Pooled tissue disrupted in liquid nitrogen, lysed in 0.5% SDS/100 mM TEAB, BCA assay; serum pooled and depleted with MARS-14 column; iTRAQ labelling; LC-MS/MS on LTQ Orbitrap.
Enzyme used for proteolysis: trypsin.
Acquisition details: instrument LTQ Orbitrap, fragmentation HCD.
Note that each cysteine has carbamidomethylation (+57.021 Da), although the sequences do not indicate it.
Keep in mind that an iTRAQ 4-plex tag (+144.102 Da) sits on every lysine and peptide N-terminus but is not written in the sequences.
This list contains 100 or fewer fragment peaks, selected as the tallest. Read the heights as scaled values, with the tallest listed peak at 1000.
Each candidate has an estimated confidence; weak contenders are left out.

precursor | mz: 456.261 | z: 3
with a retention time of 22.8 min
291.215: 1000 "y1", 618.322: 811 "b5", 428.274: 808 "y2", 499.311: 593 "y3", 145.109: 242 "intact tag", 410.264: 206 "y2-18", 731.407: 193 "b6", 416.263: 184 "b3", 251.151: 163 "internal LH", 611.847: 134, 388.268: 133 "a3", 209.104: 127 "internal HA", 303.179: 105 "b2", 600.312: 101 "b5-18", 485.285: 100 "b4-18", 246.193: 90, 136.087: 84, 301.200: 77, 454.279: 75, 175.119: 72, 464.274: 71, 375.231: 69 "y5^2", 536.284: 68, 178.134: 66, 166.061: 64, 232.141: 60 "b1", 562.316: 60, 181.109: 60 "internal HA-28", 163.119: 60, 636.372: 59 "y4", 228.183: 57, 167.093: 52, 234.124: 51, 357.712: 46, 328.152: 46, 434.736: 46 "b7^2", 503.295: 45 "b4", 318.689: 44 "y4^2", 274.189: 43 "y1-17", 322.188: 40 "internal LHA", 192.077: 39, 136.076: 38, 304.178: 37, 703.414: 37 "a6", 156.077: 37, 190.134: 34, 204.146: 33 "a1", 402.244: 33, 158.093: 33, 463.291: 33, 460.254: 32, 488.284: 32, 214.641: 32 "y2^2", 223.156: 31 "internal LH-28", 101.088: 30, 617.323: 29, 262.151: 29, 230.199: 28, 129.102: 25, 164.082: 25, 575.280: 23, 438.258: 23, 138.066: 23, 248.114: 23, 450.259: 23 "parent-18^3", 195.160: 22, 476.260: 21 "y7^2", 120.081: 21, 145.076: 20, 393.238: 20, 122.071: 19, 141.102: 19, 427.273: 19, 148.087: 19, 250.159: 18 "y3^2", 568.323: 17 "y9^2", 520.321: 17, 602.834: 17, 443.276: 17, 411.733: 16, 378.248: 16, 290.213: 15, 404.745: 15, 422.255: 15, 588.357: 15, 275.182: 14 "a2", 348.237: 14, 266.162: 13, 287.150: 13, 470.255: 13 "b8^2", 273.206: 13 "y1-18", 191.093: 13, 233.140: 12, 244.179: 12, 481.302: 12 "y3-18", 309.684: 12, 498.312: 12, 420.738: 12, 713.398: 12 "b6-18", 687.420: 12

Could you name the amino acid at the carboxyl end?
The residue is lysine (K).

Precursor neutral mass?
The neutral mass is 1365.761 Da, from (m/z − 1.00728) × 3.

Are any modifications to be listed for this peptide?
Nope.

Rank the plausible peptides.
* SALSDLHAHK - 99%

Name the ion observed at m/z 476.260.
Ion: y7^2. m/z: 476.260. Corresponds to the last 7 residues (SDLHAHK), charge 2+.